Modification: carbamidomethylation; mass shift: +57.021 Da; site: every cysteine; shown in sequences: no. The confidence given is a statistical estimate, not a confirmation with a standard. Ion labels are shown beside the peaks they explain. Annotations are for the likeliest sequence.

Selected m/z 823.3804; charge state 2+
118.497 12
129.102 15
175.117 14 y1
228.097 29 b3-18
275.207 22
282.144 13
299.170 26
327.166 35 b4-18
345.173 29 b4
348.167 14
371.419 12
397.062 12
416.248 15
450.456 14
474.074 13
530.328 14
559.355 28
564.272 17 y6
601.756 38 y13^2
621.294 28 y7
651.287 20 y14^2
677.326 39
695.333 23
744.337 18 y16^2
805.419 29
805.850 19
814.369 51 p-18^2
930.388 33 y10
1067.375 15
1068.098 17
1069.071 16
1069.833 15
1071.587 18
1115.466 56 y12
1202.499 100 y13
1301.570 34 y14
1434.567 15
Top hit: GTSVVSGQDGHGGTGSSR
ID confidence: very likely, 90%
Alternatives: none
Modified residues: none
Elemental formula: C63H104N24O28
Precursor mass error: +0.6 ppm
Intensity explained: 55%
Order taken from the database: G1-T2, S3-V4, G7-Q8, D9-H11, G13-S17

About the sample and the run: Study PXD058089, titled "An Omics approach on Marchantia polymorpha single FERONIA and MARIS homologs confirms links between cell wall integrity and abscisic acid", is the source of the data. Organism(s): Marchantia polymorpha. The sample: run type: fraction series; material: thallus with rhizoids; pooled conditions: Tak-1, Tak-2, Mpfer-1, Mpmri-1; extract: strong cation exchange fractionation; fraction: SCX fraction 7. Digestion: trypsin. How were the spectra acquired? On Q Exactive Plus, using HCD.